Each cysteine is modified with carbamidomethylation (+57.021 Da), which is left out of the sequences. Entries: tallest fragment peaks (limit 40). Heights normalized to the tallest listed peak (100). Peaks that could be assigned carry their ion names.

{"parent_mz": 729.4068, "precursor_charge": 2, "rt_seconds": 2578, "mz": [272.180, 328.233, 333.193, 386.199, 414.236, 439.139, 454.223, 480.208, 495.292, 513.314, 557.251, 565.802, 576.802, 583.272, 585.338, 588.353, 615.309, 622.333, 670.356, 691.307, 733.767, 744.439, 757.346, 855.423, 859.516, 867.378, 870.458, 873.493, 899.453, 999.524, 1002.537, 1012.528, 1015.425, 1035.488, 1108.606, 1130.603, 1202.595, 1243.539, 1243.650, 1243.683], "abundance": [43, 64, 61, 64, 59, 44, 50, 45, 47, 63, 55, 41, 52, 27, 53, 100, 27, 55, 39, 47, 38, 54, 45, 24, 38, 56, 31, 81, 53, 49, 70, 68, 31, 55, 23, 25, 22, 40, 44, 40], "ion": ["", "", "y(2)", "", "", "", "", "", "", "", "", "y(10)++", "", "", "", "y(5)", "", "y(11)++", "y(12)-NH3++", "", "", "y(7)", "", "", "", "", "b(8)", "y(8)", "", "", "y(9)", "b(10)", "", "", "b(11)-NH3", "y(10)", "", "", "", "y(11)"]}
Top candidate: TIIQEEGVAALWK
Chance of being right: 99%
Elemental formula: C67H108N16O20 | Calculated mass: 1456.7926 Da | Precursor mass error: +4.4 ppm | Bonds covered: 8 of 12 | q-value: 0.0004 | Source protein: Uncharacterized protein (CHLRE_06g260200v5, A8HXK7) | Location: 58-70 | Organism: Chlamydomonas reinhardtii | Order taken from the database: T1-I2, G7-V8, W12-K13

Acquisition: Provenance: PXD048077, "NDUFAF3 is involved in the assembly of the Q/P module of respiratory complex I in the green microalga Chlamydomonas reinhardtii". Species sampled: Chlamydomonas reinhardtii. Conditions of this sample: material: purified mitochondria; extract: immunoprecipitation eluate. Digestion of the proteins employed trypsin. The instrument used was Q Exactive.